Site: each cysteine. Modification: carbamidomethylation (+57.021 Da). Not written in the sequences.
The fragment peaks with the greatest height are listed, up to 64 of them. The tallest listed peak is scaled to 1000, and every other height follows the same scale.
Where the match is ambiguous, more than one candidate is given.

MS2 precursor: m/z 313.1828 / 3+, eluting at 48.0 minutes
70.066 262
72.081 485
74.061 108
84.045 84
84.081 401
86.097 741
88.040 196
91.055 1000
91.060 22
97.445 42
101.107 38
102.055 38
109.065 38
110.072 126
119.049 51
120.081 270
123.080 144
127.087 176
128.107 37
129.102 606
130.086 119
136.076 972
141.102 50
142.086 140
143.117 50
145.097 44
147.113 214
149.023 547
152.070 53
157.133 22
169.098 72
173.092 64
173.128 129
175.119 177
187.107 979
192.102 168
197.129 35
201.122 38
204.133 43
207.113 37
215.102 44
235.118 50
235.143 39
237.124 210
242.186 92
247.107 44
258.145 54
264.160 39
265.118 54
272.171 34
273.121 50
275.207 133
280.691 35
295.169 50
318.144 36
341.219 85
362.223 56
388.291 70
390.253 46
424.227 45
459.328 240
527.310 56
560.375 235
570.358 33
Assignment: DVYTALKK
Probability: 0.99
Modified residues: none
Chemical formula: C43H72N10O13
Calculated monoisotopic mass: 936.5280 Da
Intensity explained: 58%
Bonds covered: 6 of 7
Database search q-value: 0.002
Neutral mass: 936.527 Da
Peak identities: y1 (147.113); y1(2+) (74.061); y2 (275.207); y3 (388.291); y4 (459.328); y5 (560.375); y5(2+) (280.691); y6(2+) (362.223); b2 (215.102); y1-H2O (129.102); y1-NH3 (130.086); a1 (88.040); a2 (187.107); TA-CO internal (145.097); TA internal (173.092); YT-CO internal (237.124); LK internal (242.186); YT-H2O internal (247.107); YT internal (265.118); immonium V (72.081); immonium K-NH3 (84.081); immonium L/I (86.097); immonium K (101.107); immonium Y (136.076)

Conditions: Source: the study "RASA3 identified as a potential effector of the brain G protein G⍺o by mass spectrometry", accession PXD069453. Origin (species): Mus musculus. Sample conditions: material: whole brain lysate immunoprecipitate; treatment: anti-Gαo IP, GDP; dose: 100 µM nucleotide; extract: gel plug in-gel tryptic digest. Protease for the digest: trypsin. Mass spectrometer: Q Exactive Plus. Fragmentation method: HCD.